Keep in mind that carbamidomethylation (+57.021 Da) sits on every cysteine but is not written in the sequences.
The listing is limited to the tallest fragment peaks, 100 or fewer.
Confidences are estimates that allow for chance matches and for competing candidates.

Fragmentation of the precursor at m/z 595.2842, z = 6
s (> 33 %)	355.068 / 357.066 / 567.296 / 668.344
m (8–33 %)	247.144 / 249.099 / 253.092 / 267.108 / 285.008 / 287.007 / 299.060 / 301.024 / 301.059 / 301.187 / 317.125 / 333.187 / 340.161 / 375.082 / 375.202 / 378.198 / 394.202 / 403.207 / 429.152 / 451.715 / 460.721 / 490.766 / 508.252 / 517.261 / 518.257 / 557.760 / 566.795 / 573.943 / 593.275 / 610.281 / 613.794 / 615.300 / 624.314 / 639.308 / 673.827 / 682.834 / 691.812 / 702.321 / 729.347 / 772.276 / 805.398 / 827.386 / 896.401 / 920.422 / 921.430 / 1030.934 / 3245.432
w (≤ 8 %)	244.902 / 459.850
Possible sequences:
- FVQALQHEHLTCAKPGCGGPMDVIDHTPHSAR	strong, 90%
Modified residues: only the fixed ones
Theoretical neutral mass: 3565.6765 Da
Precursor error: -4.2 ppm
Share of listed intensity explained: 47%
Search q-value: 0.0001
Source protein: Uncharacterized protein (NITMOv2_4087, A0A0K2GHZ4)
Residues: 13-44
Neutral mass: 3565.662 Da
Residues whose order the peaks leave open: F1-V2, A4-M21, P28-H29, S30-R32
Ions assigned: 333.187 y3, 567.296 y5, 668.344 y6, 805.398 y7, 403.207 y7²⁺, 920.422 y8, 460.721 y8²⁺, 517.261 y9²⁺, 566.795 y10²⁺, 378.198 y10³⁺, 624.314 y11²⁺, 247.144 b2, 375.202 b3, 921.430 b25³⁺, 394.202 y7-H2O²⁺, 451.715 y8-H2O²⁺, 508.252 y9-H2O²⁺, 615.300 y11-H2O²⁺, 729.347 y13-H2O²⁺, 249.099 HE-H2O internal, 253.092 DH internal, 267.108 HE internal, 429.152 PGCGG internal

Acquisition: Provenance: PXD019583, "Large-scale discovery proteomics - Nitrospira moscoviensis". Sample: Nitrospira moscoviensis. Sample conditions: run type: fraction series; strain: M-1; genome: NZ_CP011801.1; material: cells; medium: NOB mineral salts medium with nitrite; setting: membrane bioreactor, steady state; extract: soluble protein fraction, high pH reversed-phase fractionated; fraction: high pH fraction 7. Digested with trypsin. Run on Q Exactive.